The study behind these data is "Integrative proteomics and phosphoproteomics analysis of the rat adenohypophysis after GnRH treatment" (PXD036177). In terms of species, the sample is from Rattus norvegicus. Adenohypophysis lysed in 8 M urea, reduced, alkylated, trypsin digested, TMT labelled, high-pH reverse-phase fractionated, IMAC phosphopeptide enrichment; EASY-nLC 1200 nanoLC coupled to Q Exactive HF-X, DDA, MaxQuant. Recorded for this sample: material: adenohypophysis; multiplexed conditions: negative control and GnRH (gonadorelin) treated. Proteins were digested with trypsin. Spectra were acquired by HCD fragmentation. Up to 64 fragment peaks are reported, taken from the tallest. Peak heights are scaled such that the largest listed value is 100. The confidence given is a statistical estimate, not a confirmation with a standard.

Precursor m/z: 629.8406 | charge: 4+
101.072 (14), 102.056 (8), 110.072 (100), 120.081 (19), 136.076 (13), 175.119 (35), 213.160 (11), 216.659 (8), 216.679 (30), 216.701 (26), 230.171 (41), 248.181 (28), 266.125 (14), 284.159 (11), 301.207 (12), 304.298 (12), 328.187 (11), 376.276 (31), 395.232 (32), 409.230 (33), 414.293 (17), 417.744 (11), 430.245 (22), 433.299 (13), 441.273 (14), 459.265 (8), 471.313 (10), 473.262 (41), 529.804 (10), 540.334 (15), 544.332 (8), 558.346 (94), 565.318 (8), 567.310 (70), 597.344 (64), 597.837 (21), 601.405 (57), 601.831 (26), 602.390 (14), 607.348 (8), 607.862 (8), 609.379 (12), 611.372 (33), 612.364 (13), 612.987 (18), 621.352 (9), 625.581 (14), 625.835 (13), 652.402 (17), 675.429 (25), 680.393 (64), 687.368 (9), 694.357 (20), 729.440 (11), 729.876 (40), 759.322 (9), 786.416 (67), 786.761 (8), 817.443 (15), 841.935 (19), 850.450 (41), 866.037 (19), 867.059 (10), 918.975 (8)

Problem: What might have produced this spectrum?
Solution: (+229.16)-AQ(+0.98)HLHQLAADTYK(+229.16)EFER
Assignment confidence: almost certain, 99%
Could also be: none in contention

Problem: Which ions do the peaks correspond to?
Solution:
ion	m/z
imm(Q)	101.072
imm(E)	102.056
imm(H)	110.072
imm(F)	120.081
imm(Y)	136.076
y1	175.119
intact tag	230.171
HQ internal	266.125
b3++	284.159
b1	301.207
b5++	409.230
b2	430.245
b6++	473.262
b7++	529.804
b8++	565.318
b3	567.310
y13+++	612.987
precursor-NH3++++	625.581
precursor-NH3++++ iso1	625.835
a4	652.402
b4	680.393
y9++	694.357
y10++	729.876
y11++	786.416
b5	817.443
y12-NH3++	841.935
y12++	850.450
y13++	918.975

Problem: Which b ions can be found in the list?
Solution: b1, b2, b3, b4, b5, b6, b7 and b8.

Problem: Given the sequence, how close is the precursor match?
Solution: Expected m/z 629.8379; deviation +4.3 ppm.

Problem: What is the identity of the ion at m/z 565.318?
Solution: m/z 565.318 is assigned as b8++, that is, the first 8 residues (AQHLHQLA), charge 2+.